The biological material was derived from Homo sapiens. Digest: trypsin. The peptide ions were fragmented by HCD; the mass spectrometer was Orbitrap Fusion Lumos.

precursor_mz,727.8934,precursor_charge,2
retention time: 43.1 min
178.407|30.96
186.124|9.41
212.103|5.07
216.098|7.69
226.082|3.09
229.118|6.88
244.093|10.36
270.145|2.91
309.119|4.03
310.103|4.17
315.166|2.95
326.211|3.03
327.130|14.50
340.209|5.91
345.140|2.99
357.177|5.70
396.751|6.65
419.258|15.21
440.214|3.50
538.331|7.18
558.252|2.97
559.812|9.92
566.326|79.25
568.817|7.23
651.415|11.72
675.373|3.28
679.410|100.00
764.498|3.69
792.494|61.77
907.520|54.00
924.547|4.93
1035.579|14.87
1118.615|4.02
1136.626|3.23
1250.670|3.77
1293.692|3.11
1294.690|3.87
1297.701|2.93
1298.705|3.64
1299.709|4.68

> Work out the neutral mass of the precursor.
Using (m/z − 1.00728) × 2, the mass is 1453.772 Da.

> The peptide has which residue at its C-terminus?
That is serine (S).

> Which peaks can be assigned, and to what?
216.098 -> int(TN), 229.118 -> int(LD), 244.093 -> int(DQ), 315.166 -> int(TNV), 327.130 -> int(DQT-H2O), 345.140 -> int(DQT), 357.177 -> int(LDQ), 419.258 -> b1, 538.331 -> a2, 566.326 -> b2, 651.415 -> a3, 679.410 -> b3, 764.498 -> a4, 792.494 -> b4, 907.520 -> b5, 1035.579 -> b6, 1118.615 -> b7-H2O, 1136.626 -> b7, 1250.670 -> b8

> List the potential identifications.
[TMTpro]-NFILDQTNVS
How sure: confident
Alternative assignments: n/a